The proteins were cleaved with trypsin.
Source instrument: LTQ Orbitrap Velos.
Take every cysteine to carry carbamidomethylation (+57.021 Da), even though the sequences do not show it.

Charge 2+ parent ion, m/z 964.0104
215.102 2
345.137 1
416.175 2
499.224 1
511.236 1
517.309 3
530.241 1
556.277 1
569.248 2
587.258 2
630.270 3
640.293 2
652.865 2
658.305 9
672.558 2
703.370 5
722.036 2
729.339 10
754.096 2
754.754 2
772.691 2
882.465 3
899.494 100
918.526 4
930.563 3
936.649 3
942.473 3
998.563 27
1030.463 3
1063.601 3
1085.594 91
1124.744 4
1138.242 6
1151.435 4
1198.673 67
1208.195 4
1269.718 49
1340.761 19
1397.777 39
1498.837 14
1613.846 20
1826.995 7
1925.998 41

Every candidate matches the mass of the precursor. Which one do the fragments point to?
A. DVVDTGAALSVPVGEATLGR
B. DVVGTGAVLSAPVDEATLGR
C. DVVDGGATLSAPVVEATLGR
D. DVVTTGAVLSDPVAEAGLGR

It's A: DVVDTGAALSVPVGEATLGR.

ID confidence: 0.99
Ion assignments: b2 at 215.102, y5 at 517.309, b5 at 530.241, b6-H2O at 569.248, b6 at 587.258, b7-H2O at 640.293, b7 at 658.305, y7 at 703.370, b8 at 729.339, y9-NH3 at 882.465, y9 at 899.494, y10 at 998.563, y11 at 1085.594, y12 at 1198.673, y13 at 1269.718, y14 at 1340.761, y15 at 1397.777, y16 at 1498.837, y17 at 1613.846